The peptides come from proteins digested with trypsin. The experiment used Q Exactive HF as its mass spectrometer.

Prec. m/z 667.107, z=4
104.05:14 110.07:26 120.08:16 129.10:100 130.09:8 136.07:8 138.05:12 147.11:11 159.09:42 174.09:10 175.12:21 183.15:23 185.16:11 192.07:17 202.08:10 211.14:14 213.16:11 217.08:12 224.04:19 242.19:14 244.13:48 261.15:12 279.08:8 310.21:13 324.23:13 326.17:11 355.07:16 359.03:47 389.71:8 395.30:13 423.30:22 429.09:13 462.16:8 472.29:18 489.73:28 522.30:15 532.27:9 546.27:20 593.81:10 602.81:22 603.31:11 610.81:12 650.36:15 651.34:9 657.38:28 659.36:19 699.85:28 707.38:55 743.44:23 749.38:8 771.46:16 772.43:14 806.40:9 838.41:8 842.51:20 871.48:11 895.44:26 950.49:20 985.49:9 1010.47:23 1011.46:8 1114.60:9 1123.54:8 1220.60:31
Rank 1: KFHQQHGDIILKPLDGMGGASIFR (high, 99%)
Modified residues: none
Theoretical neutral mass: 2664.3959 Da
Stretches of unproven order: K1-H6, G7-D8, P13-L14, G19-A20, S21-F23
Annotation: 104.05 -> immonium M | 110.07 -> immonium H | 120.08 -> immonium F | 175.12 -> y1 | 326.17 -> b5-18^2 | 489.73 -> b8^2 | 522.30 -> y4 | 546.27 -> b9^2 | 593.81 -> b10-18^2 | 602.81 -> b10^2 | 610.81 -> y12^2 | 650.36 -> y6 | 651.34 -> b5-18 | 659.36 -> b11^2 | 707.38 -> y7 | 806.40 -> b6 | 838.41 -> y8 | 895.44 -> y9 | 1010.47 -> y10 | 1220.60 -> y12